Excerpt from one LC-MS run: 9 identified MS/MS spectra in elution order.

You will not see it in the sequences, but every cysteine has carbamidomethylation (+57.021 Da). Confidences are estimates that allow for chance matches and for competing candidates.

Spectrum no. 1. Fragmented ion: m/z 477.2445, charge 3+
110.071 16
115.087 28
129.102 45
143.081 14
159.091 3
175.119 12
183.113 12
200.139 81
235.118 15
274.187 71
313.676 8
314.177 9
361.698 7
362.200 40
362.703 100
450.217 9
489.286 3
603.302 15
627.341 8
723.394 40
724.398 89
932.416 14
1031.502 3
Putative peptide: AAGAKVEAEWNQR (firm)
Precursor mass error: +0.5 ppm; Backbone bonds with an ion: 6 of 12; Taxon: Pseudomonas putida; Measured neutral mass: 1428.712 Da
Annotated peaks:
115.087: a2
143.081: b2
159.091: imm. W
175.119: y1
314.177: b7²⁺
603.302: y4
627.341: b7
932.416: y7
1031.502: y8

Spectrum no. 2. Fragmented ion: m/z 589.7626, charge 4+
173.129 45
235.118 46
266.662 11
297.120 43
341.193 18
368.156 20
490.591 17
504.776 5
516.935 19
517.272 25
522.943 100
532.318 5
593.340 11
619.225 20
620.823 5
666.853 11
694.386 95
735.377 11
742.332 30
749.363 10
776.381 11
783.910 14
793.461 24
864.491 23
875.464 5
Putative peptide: MGGTHEECDVHDIVEDTQRK (good)
Precursor mass error: -0.3 ppm; Backbone bonds with an ion: 5 of 19; Taxon: Pseudomonas putida; Measured neutral mass: 2355.021 Da
Annotated peaks:
266.662: y4²⁺
532.318: y4
620.823: y10²⁺
742.332: y19³⁺
776.381: y6
875.464: y7

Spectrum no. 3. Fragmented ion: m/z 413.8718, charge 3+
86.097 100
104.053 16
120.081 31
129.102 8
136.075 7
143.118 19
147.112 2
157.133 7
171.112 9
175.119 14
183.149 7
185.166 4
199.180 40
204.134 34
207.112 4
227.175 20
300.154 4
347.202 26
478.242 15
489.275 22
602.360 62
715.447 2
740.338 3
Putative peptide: AVETVDFMTAR (firm)
Precursor mass error: -2.4 ppm; Backbone bonds with an ion: 6 of 10; Taxon: Pseudomonas putida; Measured neutral mass: 1238.594 Da
Annotated peaks:
104.053: imm. M
120.081: imm. F
143.118: a2
171.112: b2
175.119: y1
300.154: b3
347.202: y3
478.242: y4
740.338: y6

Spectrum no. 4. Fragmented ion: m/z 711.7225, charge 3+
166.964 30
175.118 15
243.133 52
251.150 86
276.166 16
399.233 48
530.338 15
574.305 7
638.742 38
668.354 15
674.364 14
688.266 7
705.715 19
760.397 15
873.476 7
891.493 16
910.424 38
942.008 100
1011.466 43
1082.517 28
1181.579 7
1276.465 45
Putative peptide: LHTWARPDAVLLDDAGKVR (good)
Precursor mass error: -1.6 ppm; Backbone bonds with an ion: 7 of 18; Taxon: Pseudomonas putida; Measured neutral mass: 2132.146 Da
Annotated peaks:
175.118: y1
251.150: b2
530.338: y5
574.305: b10²⁺
705.715: parent-H2O³⁺
760.397: y7
873.476: y8
891.493: y16²⁺
942.008: y17²⁺

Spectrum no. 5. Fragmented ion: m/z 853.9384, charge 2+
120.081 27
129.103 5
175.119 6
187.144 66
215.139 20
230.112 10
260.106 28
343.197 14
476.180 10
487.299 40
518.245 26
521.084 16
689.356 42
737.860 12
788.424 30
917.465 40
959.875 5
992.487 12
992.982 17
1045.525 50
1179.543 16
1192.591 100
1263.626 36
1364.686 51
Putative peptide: TIQTAFQEVSDGLAAR (firm)
Precursor mass error: -0.7 ppm; Backbone bonds with an ion: 10 of 15; Taxon: Pseudomonas putida; Measured neutral mass: 1705.862 Da
Annotated peaks:
120.081: imm. F
175.119: y1
187.144: a2
215.139: b2
230.112: int. QT
343.197: b3
487.299: y5
689.356: y7
737.860: y14-H2O²⁺
788.424: y8
917.465: y9
1045.525: y10
1192.591: y11
1263.626: y12
1364.686: y13

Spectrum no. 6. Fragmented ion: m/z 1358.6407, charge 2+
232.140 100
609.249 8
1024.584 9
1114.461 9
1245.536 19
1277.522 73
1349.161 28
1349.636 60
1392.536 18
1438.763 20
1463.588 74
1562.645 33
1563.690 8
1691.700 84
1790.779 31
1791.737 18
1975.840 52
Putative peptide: LLKDNGVNAVEVADYTGFAEMMDGR isolated at M+1 (good)
Backbone bonds with an ion: 10 of 24; Measured neutral mass: 2715.267 Da (M+1 peak)
Annotated peaks:
232.140: y2
609.249: y5
1024.584: b10
1114.461: y10
1277.522: y11
1349.161: parent-H2O²⁺
1349.636: parent-NH3²⁺
1392.536: y12
1438.763: b14
1463.588: y13
1562.645: y14
1691.700: y15
1790.779: y16
1975.840: y18

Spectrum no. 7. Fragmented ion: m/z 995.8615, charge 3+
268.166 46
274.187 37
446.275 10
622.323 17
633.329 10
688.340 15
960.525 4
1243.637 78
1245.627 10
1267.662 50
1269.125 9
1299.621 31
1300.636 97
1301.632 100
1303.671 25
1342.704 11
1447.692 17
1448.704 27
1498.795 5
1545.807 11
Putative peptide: LAPVAPLYAADELYGVVPADAKQPFDVR (good)
Precursor mass error: -0.7 ppm; Backbone bonds with an ion: 7 of 27; Taxon: Pseudomonas putida; Measured neutral mass: 2984.563 Da
Annotated peaks:
268.166: int. APV
274.187: y2
622.323: y11²⁺
633.329: y5
960.525: y8
1243.637: y11
1267.662: y23²⁺
1342.704: y12
1498.795: y14

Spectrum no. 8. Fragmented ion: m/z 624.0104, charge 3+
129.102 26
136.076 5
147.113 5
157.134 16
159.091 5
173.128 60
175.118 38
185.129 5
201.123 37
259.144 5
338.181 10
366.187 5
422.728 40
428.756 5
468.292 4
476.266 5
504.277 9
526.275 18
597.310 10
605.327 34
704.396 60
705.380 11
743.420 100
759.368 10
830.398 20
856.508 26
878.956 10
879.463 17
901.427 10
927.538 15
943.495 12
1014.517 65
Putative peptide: LGMDRWLAALGAFHLAK (good)
Precursor mass error: +0.5 ppm; Backbone bonds with an ion: 7 of 16; Taxon: Pseudomonas putida; Measured neutral mass: 1869.009 Da
Annotated peaks:
129.102: y1-H2O
147.113: y1
157.134: int. LA-CO
159.091: imm. W
185.129: int. LA
201.123: y2-NH3
428.756: y8²⁺
468.292: y4
743.420: y7
759.368: b6
856.508: y8
878.956: y16²⁺
879.463: y16²⁺ isotope
927.538: y9
1014.517: b9

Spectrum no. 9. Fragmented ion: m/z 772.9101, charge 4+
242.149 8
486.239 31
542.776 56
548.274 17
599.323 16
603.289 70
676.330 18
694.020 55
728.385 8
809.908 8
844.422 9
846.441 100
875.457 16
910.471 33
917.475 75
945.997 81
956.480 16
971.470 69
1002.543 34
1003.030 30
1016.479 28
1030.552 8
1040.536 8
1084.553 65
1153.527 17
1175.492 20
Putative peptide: RPQFAQDQLIAALQIIQHGDIQPEAMR isolated at M+1 (good)
Backbone bonds with an ion: 9 of 26; Measured neutral mass: 3087.611 Da (M+1 peak)
Annotated peaks:
242.149: int. QL
486.239: b8²⁺
542.776: b9²⁺
599.323: b10²⁺
603.289: y5
728.385: b6
809.908: y14-NH3²⁺
844.422: y7
910.471: y16²⁺
945.997: y17²⁺
971.470: b8
1002.543: y18²⁺
1016.479: y9
1084.553: b9
1153.527: y10

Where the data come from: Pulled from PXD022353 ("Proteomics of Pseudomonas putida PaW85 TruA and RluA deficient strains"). Origin (species): Pseudomonas putida KT2440. The digestion used trypsin. Instrument used: LTQ Orbitrap XL.